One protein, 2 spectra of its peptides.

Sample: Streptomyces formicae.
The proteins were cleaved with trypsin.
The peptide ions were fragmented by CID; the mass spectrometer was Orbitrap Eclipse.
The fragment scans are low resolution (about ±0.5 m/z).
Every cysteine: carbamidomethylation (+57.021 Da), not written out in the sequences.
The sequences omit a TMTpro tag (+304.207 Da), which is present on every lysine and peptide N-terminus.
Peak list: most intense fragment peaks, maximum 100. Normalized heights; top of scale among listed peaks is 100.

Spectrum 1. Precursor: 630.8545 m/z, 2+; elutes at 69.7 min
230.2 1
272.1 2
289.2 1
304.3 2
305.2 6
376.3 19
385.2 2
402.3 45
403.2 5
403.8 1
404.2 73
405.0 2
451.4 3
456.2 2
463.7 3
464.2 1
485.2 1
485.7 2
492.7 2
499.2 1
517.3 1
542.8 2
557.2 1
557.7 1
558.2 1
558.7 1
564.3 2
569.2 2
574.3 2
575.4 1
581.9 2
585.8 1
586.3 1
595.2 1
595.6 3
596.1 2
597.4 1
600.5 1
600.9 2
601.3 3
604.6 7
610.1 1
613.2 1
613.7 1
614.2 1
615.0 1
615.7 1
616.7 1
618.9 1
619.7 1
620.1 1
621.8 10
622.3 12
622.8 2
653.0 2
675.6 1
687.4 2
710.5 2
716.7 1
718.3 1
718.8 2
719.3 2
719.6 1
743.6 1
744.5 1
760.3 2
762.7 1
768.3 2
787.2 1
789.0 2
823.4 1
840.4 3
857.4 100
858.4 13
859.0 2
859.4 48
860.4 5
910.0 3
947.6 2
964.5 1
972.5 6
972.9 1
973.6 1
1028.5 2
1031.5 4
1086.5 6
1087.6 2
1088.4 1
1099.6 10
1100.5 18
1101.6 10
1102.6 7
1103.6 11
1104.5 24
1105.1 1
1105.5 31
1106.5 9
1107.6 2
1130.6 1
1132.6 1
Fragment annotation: y3 +INR at 402.3, y5 +GD at 574.3, y7 +PW at 857.4, b1 +V at 404.2, b3 +PW at 687.4, b5 +GD at 859.4, b6 +I at 972.5, b7 +N at 1086.5, y2-NH3 at 272.1, y3-NH3 at 385.2, y7-NH3 at 840.4, a1 at 376.3, p-H2O^2 at 621.8, y3+i at 403.2, y7+i at 858.4, b5+i at 860.4, b7+i at 1087.6
Rank 1: VPWGDINR
Certainty: 99%
Close rivals: none found

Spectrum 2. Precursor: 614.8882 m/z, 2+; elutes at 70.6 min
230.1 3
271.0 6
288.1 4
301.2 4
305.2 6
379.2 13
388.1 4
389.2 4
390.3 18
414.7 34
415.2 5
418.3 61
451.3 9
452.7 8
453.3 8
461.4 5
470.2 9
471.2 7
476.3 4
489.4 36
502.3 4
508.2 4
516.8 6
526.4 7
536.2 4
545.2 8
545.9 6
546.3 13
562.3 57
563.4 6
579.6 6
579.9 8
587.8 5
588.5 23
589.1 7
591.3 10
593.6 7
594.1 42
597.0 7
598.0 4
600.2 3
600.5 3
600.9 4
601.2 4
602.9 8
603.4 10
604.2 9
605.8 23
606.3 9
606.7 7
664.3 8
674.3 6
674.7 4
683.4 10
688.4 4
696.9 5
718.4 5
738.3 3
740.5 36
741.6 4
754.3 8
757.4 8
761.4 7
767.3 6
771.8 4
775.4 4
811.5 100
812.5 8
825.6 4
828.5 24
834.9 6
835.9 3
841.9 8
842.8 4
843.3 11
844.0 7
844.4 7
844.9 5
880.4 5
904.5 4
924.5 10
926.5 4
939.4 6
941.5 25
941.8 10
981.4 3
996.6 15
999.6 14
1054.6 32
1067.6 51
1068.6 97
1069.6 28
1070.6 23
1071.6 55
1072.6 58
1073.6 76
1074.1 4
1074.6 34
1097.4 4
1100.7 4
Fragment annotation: y6 at 683.4, y7 +G at 740.5, y8 +A at 811.5, b1 +L at 418.3, b2 +A at 489.4, b3 +G at 546.3, b5 +PN at 757.4, b6 +A at 828.5, b7 +L at 941.5, b8 +L at 1054.6, b7-NH3 at 924.5, a1 at 390.3, a2 at 461.4, p-H2O^2 at 605.8, y7+i at 741.6, y8+i at 812.5
Rank 1: LAGPNALLR
Certainty: 99%
Close rivals: none found

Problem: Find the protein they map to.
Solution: Penicillin amidase family protein (KY5_0496c, A0A291Q1Z8).

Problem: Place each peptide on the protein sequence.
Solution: LAGPNALLR (543-551), VPWGDINR (622-629).

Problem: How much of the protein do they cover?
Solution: 2% of the protein: 17 of 745 residues.